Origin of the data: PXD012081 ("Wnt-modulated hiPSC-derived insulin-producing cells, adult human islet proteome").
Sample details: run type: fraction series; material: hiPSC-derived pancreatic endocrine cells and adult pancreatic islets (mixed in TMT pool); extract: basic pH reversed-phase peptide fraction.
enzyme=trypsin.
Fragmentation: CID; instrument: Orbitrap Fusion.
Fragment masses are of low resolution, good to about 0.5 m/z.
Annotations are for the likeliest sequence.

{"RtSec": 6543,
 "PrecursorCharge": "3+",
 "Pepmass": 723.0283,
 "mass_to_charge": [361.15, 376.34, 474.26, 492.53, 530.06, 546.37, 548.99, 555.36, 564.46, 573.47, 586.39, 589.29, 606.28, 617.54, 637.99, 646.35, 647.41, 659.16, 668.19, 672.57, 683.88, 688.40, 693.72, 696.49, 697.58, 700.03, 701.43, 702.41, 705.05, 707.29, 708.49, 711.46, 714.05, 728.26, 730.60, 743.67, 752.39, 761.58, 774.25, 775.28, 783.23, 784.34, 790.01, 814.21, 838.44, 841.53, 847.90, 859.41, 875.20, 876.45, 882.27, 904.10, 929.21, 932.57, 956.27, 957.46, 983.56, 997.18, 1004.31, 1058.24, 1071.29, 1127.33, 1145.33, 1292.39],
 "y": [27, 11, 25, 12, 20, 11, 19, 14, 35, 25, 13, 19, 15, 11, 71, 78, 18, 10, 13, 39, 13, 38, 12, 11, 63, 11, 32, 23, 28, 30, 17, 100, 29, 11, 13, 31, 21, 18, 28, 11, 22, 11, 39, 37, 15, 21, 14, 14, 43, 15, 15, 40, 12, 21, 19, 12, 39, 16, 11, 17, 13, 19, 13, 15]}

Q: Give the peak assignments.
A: [(361.15, "y3 +GER"), (474.26, "y4 +L"), (589.29, "y5 +D"), (646.35, "y6 +G"), (774.25, "y7 +Q"), (875.20, "y8 +T"), (555.36, "y10++ +SF"), (672.57, "b4"), (743.67, "b5 +A"), (573.47, "b9++"), (697.58, "b11++ +FT"), (761.58, "b12++ +Q"), (790.01, "b13++ +G"), (904.10, "b15++ +DL"), (932.57, "b16++ +G"), (997.18, "b17++ +E"), (564.46, "b9-H2O++"), (637.99, "b10-H2O++"), (688.40, "b11-H2O++"), (752.39, "b12-H2O++"), (838.44, "b14-H2O++"), (647.41, "y6 isotope"), (775.28, "y7 isotope")]

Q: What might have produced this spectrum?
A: [TMT6plex]-IDTIAADESFTQGDLGER, very high, 99%

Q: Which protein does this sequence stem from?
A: Ephrin type-A receptor 7 (EPHA7, Q15375), residues 146 to 163; the same sequence is also encoded elsewhere (other genes: 1).

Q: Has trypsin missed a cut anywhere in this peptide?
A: Zero.

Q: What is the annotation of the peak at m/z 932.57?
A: m/z 932.57 is assigned as b16++, that is, the first 16 residues (IDTIAADESFTQGDLG), charge 2+.